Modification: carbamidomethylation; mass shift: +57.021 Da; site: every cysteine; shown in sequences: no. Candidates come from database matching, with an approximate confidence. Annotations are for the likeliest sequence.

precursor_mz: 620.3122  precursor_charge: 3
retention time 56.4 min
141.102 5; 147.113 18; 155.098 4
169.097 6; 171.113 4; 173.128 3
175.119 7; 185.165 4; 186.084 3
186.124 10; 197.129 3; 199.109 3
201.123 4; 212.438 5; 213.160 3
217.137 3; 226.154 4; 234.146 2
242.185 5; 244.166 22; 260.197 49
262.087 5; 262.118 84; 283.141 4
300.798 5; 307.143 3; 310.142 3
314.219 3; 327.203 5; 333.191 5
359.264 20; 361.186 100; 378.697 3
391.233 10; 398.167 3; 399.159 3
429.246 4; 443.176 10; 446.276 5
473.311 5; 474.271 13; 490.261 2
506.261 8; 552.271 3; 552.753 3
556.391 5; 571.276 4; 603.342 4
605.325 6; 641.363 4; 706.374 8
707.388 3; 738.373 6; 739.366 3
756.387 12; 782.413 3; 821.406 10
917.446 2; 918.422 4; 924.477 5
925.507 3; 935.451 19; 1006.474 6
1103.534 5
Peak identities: y1 +K 147.113, y2 +P 244.166, y3 +F 391.233, y4 +D 506.261, y5 +V 605.325, y6 +T 706.374, y7 +D 821.406, y8 +N 935.451, y9 +A 1006.474, y10 +P 1103.534, y10²⁺ 552.271, b2 +GK 186.124, b3 +K 314.219, b6 +PTE 641.363, b7 +D 756.387, b7²⁺ 378.697, b9 +PA 924.477, y2-H2O 226.154, y8-NH3 918.422, b2-NH3 169.097, b7-H2O 738.373, b7-NH3 739.366, int(PAN) 283.141, int(KPT) 327.203, int(DPAN) 398.167, int(PTED) 443.176
Proposed peptide: GKKPTEDPANDTVDFPK - 99%
Modifications: none
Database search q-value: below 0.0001
Protein match: Catenin delta 1 (Ctnnd1, A0ABK0LIE1)
Order not fixed by the main ion series: G1-K2, P4-E6

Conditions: The specimen is from Rattus norvegicus. Sample details: strain: Sprague-Dawley; material: liver; treatment: none (standard diet alone); dose: 0 mg/kg body weight; medium: standard diet; time: 12 weeks. Cleavage enzyme: trypsin. Peptides were fragmented with HCD and the spectra were recorded on Q Exactive.